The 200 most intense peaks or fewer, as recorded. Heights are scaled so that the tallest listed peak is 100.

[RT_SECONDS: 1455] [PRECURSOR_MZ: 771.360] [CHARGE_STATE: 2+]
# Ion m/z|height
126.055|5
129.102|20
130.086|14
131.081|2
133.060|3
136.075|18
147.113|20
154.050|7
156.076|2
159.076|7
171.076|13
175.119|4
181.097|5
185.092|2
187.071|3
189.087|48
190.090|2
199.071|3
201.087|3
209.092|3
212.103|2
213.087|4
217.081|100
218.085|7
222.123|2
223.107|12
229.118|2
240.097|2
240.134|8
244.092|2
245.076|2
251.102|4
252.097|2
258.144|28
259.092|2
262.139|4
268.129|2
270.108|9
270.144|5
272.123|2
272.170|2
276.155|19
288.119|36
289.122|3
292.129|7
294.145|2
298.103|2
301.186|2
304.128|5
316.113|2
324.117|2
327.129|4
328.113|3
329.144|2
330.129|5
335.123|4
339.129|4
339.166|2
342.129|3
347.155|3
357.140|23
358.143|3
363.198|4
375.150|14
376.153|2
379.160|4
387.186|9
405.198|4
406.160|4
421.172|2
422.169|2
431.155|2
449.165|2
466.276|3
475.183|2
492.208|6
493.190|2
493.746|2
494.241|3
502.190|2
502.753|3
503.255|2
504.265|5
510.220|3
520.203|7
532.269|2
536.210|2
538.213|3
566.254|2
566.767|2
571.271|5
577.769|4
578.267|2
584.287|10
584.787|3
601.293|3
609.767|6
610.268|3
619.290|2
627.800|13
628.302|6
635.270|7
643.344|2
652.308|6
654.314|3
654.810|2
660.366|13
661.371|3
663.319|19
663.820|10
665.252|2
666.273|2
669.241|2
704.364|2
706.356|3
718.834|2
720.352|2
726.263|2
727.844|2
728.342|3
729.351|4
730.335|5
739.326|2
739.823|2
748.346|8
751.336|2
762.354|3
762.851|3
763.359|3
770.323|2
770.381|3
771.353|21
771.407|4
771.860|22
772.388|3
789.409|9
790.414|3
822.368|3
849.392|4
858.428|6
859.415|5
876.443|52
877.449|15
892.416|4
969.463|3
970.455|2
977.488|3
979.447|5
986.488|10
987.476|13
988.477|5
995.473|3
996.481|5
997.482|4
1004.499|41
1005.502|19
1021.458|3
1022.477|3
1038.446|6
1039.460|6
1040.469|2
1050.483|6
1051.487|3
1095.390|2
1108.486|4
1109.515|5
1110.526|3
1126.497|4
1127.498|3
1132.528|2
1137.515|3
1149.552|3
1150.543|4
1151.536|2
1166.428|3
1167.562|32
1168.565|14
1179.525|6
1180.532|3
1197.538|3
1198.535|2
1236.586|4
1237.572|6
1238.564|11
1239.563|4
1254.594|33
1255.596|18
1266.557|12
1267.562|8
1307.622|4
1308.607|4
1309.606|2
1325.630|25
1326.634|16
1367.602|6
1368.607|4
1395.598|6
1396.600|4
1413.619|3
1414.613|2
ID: SEASYQSERVEEK [very strong]
PTMs: none
Molecular formula: C63H100N18O27
Monoisotopic mass: 1540.7005 Da
Backbone bonds with an ion: 12 of 12
Source protein: LIM domain only protein 7 (LMO7, Q8WWI1)
Position in protein: 822-834
Observed mass: 1540.705 Da
Peak labels: 129.10: y1-H2O | 130.09: y1-NH3 | 131.08: AS-CO internal | 136.08: immonium Y | 147.11: y1 | 159.08: AS internal | 189.09: a2 | 190.09: a2 iso1 | 199.07: b2-H2O | 201.09: EA internal | 217.08: b2 | 218.09: b2 iso1 | 223.11: SY-CO internal | 229.12: VE internal | 251.10: SY internal | 258.14: y2-H2O | 259.09: EE internal | 270.11: b3-H2O | 276.16: y2 | 288.12: b3 | 289.12: b3 iso1 | 292.13: YQ internal | 347.16: a4 | 357.14: b4-H2O | 358.14: b4-H2O iso1 | 375.15: b4 | 376.15: b4 iso1 | 379.16: SYQ internal | 387.19: y3-H2O | 405.20: y3 | 493.75: y8-H2O 2+ | 494.24: y8-NH3 2+ | 502.75: y8 2+ | 503.26: y8 2+ iso1 | 504.27: y4 | 510.22: a5 | 520.20: b5-H2O | 538.21: b5 | 584.29: y9 2+ | 584.79: y9 2+ iso1 | 619.29: y10-NH3 2+ | 627.80: y10 2+ | 628.30: y10 2+ iso1 | 643.34: y5-NH3 | 654.31: y11-H2O 2+ | 660.37: y5 | 661.37: y5 iso1 | 663.32: y11 2+ | 663.82: y11 2+ iso1 | 666.27: b6 | 718.83: y12-H2O 2+ | 727.84: y12 2+ | 728.34: y12 2+ iso1 | 762.35: p-H2O 2+ | 762.85: p-H2O 2+ iso1 | 763.36: p-H2O 2+ iso2 | 771.35: p 2+ | 771.86: p 2+ iso1 | 789.41: y6 | 790.41: y6 iso1 | 858.43: y7-H2O | 859.42: y7-NH3 | 876.44: y7 | 877.45: y7 iso1 | 986.49: y8-H2O | 987.48: y8-NH3 | 988.48: y8-NH3 iso1 | 1004.50: y8 | 1005.50: y8 iso1 | 1038.45: b9 | 1109.52: a10 | 1110.53: a10 iso1 | 1137.52: b10 | 1149.55: y9-H2O | 1150.54: y9-NH3 | 1151.54: y9-NH3 iso1 | 1167.56: y9 | 1168.57: y9 iso1 | 1236.59: y10-H2O | 1237.57: y10-NH3 | 1238.56: a11 | 1239.56: a11 iso1 | 1254.59: y10 | 1255.60: y10 iso1 | 1266.56: b11 | 1267.56: b11 iso1 | 1307.62: y11-H2O | 1308.61: y11-NH3 | 1309.61: y11-NH3 iso1 | 1325.63: y11 | 1326.63: y11 iso1 | 1367.60: a12 | 1368.61: a12 iso1 | 1395.60: b12 | 1396.60: b12 iso1

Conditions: Sample organism: Homo sapiens. Recorded for this sample: clinical group: histologically normal; time: fetal; material: liver; extract: basic reversed-phase peptide fractionation; method: basic reversed-phase fractionation, LTQ Orbitrap Elite; fraction: 23. The method of fragmentation was HCD.